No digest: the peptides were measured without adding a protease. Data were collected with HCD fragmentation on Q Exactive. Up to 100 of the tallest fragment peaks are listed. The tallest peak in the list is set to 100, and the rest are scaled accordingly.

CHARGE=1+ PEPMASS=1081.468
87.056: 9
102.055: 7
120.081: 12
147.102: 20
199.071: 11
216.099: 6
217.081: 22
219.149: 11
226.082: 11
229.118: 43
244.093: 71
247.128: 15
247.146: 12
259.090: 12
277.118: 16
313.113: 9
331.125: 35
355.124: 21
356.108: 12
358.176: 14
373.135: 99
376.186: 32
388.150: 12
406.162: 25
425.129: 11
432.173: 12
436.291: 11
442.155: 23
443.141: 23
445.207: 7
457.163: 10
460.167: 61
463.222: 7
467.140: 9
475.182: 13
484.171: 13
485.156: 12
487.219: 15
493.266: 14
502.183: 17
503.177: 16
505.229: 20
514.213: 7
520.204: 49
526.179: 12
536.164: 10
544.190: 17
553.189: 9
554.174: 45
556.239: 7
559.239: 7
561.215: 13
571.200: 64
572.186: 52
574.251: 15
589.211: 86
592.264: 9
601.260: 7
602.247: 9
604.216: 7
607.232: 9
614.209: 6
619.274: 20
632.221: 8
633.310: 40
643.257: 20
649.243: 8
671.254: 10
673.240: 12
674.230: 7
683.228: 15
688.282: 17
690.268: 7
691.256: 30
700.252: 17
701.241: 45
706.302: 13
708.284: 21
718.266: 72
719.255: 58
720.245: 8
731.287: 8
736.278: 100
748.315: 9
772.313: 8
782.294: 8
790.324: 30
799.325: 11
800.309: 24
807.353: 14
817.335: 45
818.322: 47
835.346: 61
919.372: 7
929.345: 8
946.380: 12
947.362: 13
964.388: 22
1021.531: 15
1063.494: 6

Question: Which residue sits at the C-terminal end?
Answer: V (valine).

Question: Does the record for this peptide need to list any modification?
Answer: No, none to report.

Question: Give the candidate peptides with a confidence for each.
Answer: SENEEFVEV - 99%

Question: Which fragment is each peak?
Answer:
736.278 → b6+
373.135 → internal-ENE
589.211 → b5+
718.266 → b6-H2O+
571.200 → b5-H2O+
835.346 → b7+
460.167 → b4+
719.255 → b6-NH3+
572.186 → b5-NH3+
520.204 → internal-NEEF
818.322 → b7-NH3+
817.335 → b7-H2O+
229.118 → y2-H2O+
331.125 → b3+
376.186 → internal-EFV
406.162 → internal-EEF
443.141 → b4-NH3+
442.155 → b4-H2O+
964.388 → b8+
217.081 → b2+
708.284 → a6+
355.124 → internal-ENE-H2O
505.229 → internal-EEFV
247.128 → y2+
493.266 → y4+
807.353 → a7+
358.176 → internal-EFV-H2O
561.215 → a5+
947.362 → b8-NH3+
946.380 → b8-H2O+
120.081 → immonium F
388.150 → internal-EEF-H2O
432.173 → a4+
87.056 → immonium N
102.055 → immonium E

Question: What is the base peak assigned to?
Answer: What appears at m/z 736.278 is b6+, namely the first 6 residues (SENEEF), charge 1+.

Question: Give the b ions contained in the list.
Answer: b2, b3, b4, b5, b6, b7 and b8.